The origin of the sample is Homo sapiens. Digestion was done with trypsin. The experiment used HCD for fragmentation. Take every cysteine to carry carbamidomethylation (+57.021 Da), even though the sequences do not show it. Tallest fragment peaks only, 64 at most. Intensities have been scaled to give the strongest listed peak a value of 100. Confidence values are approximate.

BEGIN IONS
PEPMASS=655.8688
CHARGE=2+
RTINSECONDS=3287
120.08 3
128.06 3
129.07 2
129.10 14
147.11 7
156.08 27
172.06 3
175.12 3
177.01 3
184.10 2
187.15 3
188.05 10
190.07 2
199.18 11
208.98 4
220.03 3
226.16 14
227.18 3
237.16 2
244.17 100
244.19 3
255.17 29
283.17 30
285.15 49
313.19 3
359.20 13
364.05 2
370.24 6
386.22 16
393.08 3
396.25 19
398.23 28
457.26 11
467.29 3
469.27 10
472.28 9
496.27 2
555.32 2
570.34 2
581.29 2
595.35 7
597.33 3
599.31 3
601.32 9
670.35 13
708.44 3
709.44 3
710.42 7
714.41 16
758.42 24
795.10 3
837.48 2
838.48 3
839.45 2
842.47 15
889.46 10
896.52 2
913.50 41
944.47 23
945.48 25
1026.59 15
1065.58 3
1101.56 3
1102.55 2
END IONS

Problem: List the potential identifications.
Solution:
1) [+42.0106]-ELIAQLELDPK [near certain]

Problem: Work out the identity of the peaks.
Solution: 244.17 [y2+], 285.15 [b2+], 913.50 [y8+], 398.23 [b3+], 714.41 [y6+], 842.47 [y7+], 1026.59 [y9+], 226.16 [y2-H2O+], 129.10 [y1-H2O+], 359.20 [y3+], 199.18 [int LI-CO], 457.26 [y8++], 469.27 [b4+], 601.32 [y5+], 472.28 [y4+], 710.42 [b6+], 147.11 [y1+], 370.24 [a3+], 227.18 [int LI], 172.06 [b1+], 597.33 [b5+], 313.19 [int IAQ], 570.34 [y10++], 839.45 [b7+]

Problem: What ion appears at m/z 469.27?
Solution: m/z 469.27 is labelled b4+, which refers to the first 4 residues (ELIA), charge 1+.

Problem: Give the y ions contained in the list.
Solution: y1, y2, y3, y4, y5, y6, y7, y8, y9 and y10.

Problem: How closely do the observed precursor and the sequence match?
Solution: Compared with the calculated m/z (655.8637), the error amounts to +7.7 ppm.

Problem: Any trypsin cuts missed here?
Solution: It has none.